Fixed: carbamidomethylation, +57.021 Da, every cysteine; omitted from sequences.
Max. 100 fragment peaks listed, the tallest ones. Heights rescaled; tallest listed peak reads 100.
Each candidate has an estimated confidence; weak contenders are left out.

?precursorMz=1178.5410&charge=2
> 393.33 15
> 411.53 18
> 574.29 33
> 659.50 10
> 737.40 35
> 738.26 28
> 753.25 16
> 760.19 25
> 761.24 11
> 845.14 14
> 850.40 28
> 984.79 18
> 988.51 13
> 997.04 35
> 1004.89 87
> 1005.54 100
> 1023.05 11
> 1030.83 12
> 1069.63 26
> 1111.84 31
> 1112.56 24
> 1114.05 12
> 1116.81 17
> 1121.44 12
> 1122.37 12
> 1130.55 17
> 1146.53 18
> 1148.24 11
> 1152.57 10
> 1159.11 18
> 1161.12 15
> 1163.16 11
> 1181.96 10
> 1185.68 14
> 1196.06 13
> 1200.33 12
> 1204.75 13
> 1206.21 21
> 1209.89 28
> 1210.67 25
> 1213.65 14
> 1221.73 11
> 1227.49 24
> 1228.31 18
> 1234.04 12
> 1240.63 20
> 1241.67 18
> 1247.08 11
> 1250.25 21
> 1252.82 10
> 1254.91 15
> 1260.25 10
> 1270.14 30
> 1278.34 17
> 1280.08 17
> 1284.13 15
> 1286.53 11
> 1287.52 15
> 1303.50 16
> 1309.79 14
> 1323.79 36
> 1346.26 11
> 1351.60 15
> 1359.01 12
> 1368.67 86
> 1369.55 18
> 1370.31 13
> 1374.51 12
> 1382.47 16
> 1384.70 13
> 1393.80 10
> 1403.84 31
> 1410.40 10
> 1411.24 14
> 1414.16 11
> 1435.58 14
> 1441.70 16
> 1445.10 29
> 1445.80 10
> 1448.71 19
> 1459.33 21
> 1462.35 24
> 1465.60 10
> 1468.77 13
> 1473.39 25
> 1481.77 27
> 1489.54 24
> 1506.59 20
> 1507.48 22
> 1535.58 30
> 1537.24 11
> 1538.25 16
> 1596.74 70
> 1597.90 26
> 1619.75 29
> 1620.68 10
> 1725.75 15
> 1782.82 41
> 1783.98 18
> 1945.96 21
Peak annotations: 574.29: y4+, 737.40: y5+ +Y, 850.40: y6+ +L, 1240.63: y9+ +ENF, 1368.67: y10+ +Q, 1481.77: y11+ +I, 1596.74: y12+ +D, 1725.75: y13+ +E, 1004.89: y15++ +PW, 1069.63: y16++ +E, 988.51: b8+, 1506.59: b12+, 1619.75: b13+ +L, 1782.82: b14+ +Y, 1945.96: b15+ +Y, 1351.60: y10-NH3+, 1227.49: b10-H2O+, 1489.54: b12-NH3+, 1228.31: b10-H2O+ iso1, 1241.67: y9+ iso1, 1369.55: y10+ iso1, 1507.48: b12+ iso1, 1597.90: y12+ iso1, 1620.68: b13+ iso1, 1783.98: b14+ iso1
Putative peptide: AFEPWEDIQENFLYYEEK[Label:13C(6)] (near certain)
Monoisotopic mass: 2355.0679 Da
Precursor error: -0.2 ppm
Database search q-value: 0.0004
Observed mass: 2355.067 Da

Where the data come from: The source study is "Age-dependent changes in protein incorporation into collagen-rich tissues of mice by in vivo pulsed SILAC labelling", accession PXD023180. Species sampled: Mus musculus. Experimental condition: treatment: pulsed SILAC heavy lysine diet. Cleaved with trypsin. The technique used to fragment the peptides was CID. Fragments were measured at unit resolution, so match them within 0.5 m/z.